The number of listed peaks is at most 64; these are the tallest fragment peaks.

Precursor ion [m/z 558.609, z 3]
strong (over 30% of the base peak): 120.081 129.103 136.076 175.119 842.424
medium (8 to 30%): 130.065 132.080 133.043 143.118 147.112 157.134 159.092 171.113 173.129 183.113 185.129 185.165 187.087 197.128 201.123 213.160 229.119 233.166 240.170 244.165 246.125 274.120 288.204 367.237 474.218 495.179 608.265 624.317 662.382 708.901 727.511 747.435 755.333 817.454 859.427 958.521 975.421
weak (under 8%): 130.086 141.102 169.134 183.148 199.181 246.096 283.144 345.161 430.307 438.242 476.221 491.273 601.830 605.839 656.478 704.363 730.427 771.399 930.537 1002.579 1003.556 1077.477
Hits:
- VLATNVTGYFLC(cam)C(cam)R (confidence 0.90)
Calculated mass: 1672.8065 Da
Share of listed intensity explained: 33%
Bonds covered: 6 of 13
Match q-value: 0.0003
Precursor neutral mass: 1672.805 Da
Assigned peaks:
175.119	y1+
495.179	y3+
608.265	y4+
755.333	y5+
975.421	y7+
213.160	b2+
367.237	b4-H2O+
185.165	a2+
120.081	F immonium
133.043	C(cam) immonium
136.076	Y immonium

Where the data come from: Species sampled: Enterobacter cloacae. The proteins underwent trypsin digestion. Spectra from Q Exactive Plus. These are deconvoluted peaks, so an ion of higher charge, the precursor included, can appear at its 1+ m/z.